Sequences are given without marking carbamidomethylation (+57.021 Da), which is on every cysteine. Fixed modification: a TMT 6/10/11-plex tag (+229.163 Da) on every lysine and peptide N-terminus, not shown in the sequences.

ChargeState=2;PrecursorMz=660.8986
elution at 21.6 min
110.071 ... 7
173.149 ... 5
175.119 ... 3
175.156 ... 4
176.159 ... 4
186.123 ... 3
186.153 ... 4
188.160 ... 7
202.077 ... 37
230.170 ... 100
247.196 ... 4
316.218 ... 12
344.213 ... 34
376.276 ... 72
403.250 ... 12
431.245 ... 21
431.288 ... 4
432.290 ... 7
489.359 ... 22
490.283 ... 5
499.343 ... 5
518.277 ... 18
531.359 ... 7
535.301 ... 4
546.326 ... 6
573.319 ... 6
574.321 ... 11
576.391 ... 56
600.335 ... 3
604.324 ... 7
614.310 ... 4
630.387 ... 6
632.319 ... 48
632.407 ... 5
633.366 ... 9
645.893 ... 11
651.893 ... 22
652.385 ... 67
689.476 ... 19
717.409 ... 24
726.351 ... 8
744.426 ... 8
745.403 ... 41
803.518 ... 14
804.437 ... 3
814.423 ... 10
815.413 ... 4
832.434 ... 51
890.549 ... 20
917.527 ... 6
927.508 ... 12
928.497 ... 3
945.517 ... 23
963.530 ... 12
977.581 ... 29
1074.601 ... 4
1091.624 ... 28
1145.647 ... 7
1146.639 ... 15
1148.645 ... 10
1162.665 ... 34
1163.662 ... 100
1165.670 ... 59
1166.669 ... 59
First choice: NSSNISIK 99%
Modifications: only the fixed ones | Formula: C51[13C]8H103N13[15N]2O18 | Theoretical neutral mass: 1319.7815 Da | Precursor error: +0.9 ppm | Matched intensity: 60% | Cleavages seen: 7 of 7 | Residues the ladder does not order: none
Peak annotations:
110.071 ... 7 [none]
173.149 ... 5 [none]
175.119 ... 3 [none]
175.156 ... 4 [none]
176.159 ... 4 [none]
186.123 ... 3 [none]
186.153 ... 4 [none]
188.160 ... 7 [none]
202.077 ... 37 [none]
230.170 ... 100 [tag ion]
247.196 ... 4 [none]
316.218 ... 12 [a1]
344.213 ... 34 [b1]
376.276 ... 72 [y1]
403.250 ... 12 [a2]
431.245 ... 21 [b2]
431.288 ... 4 [none]
432.290 ... 7 [none]
489.359 ... 22 [y2]
490.283 ... 5 [a3]
499.343 ... 5 [none]
518.277 ... 18 [b3]
531.359 ... 7 [none]
535.301 ... 4 [none]
546.326 ... 6 [none]
573.319 ... 6 [none]
574.321 ... 11 [none]
576.391 ... 56 [y3]
600.335 ... 3 [none]
604.324 ... 7 [a4]
614.310 ... 4 [b4-H2O]
630.387 ... 6 [none]
632.319 ... 48 [b4]
632.407 ... 5 [none]
633.366 ... 9 [none]
645.893 ... 11 [none]
651.893 ... 22 [prec-H2O 2+]
652.385 ... 67 [prec-NH3 2+]
689.476 ... 19 [y4]
717.409 ... 24 [a5]
726.351 ... 8 [none]
744.426 ... 8 [none]
745.403 ... 41 [b5]
803.518 ... 14 [y5]
804.437 ... 3 [a6]
814.423 ... 10 [b6-H2O]
815.413 ... 4 [b6-NH3]
832.434 ... 51 [b6]
890.549 ... 20 [y6]
917.527 ... 6 [a7]
927.508 ... 12 [b7-H2O]
928.497 ... 3 [b7-NH3]
945.517 ... 23 [b7]
963.530 ... 12 [none]
977.581 ... 29 [y7]
1074.601 ... 4 [none]
1091.624 ... 28 [none]
1145.647 ... 7 [none]
1146.639 ... 15 [none]
1148.645 ... 10 [none]
1162.665 ... 34 [none]
1163.662 ... 100 [none]
1165.670 ... 59 [none]
1166.669 ... 59 [none]

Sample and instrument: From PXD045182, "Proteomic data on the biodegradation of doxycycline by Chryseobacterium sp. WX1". In terms of species, the sample is from Chryseobacterium sp. P567. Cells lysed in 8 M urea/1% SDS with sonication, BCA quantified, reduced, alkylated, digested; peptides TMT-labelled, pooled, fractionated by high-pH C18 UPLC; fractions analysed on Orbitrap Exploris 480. Conditions of this sample: strain: WX1; material: cells; time: 24 h; medium: doxycycline degradation medium. Peptides were generated by digestion with trypsin. Acquisition details: instrument Orbitrap Exploris 480, fragmentation HCD.